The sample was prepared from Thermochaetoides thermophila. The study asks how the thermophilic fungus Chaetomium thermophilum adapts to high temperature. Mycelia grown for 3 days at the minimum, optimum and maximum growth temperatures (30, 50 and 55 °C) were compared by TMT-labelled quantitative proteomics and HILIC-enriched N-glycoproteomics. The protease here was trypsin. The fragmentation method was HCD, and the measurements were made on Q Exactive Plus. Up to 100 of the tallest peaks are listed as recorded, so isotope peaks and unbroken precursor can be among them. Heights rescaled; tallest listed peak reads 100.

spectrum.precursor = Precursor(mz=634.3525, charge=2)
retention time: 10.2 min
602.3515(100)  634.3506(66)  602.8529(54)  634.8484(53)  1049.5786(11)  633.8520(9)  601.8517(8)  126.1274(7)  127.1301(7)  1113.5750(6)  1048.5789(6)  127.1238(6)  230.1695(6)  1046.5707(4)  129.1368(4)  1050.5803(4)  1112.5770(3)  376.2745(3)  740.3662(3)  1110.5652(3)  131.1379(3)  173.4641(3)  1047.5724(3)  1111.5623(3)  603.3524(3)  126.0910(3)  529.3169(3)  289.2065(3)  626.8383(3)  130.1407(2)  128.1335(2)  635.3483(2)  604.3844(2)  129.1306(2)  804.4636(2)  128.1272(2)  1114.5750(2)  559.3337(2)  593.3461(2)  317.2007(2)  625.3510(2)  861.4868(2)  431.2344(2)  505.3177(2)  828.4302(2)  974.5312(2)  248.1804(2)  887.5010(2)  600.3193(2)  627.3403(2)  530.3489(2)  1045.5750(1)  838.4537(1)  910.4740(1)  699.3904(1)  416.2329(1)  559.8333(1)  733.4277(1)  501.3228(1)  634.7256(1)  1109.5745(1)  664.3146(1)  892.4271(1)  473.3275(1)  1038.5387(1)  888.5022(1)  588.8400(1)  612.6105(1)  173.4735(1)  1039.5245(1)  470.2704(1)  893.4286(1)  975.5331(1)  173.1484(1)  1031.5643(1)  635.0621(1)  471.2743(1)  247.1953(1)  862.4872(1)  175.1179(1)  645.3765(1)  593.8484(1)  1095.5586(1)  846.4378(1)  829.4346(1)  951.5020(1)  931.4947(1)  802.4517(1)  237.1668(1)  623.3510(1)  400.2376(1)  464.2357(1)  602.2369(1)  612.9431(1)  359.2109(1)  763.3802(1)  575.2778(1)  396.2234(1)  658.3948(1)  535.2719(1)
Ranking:
1) [+229.1629]-SM[+15.9949]AEVEK[+229.1629] (confidence 90%)
Modified residues: a TMT 6/10/11-plex tag on the N-terminus, oxidation on M2 and a TMT 6/10/11-plex tag on K7; Formula: C48[13C]8H96N10[15N]2O18S; Precursor error: +0.7 ppm; Bonds covered: 6 of 6; Species: Chaetomium thermophilum; Observed mass: 1266.690 Da; Residues the ladder does not order: none
Ion assignments:
* 376.27 = y(1)
* 505.32 = y(2)
* 604.38 = y(3)
* 733.43 = y(4)
* 804.46 = y(5)
* 951.50 = y(6)
* 317.20 = b(1)
* 464.24 = b(2)
* 535.27 = b(3)
* 664.31 = b(4)
* 763.38 = b(5)
* 892.43 = b(6)
* 887.50 = y(6)-CH4SO
* 400.24 = b(2)-CH4SO
* 471.27 = b(3)-CH4SO
* 600.32 = b(4)-CH4SO
* 828.43 = b(6)-CH4SO
* 289.21 = a(1)
* 602.35 = parent-CH4SO++
* 625.35 = parent-H2O++
* 634.35 = parent++
* 230.17 = tag ion
* 126.13 = reporter ion
* 127.12 = reporter ion
* 127.13 = reporter ion
* 128.13 = reporter ion
* 128.13 = reporter ion
* 129.13 = reporter ion
* 129.14 = reporter ion
* 130.14 = reporter ion
* 131.14 = reporter ion
* 602.85 = parent-CH4SO++ M+1
* 603.35 = parent-CH4SO++ M+2
* 634.85 = parent++ M+1
* 635.35 = parent++ M+2
* 829.43 = b(6)-CH4SO M+1
* 888.50 = y(6)-CH4SO M+1
* 893.43 = b(6) M+1
Likely co-fragmented peptide: [+229.1629]-EGIPPDQQR (2+, m/z 634.84): y(1) 175.12, b(2) 416.23, y(3) 431.23, b(3) 529.32, y(6) 740.37, b(6) 838.45, y(8) 910.47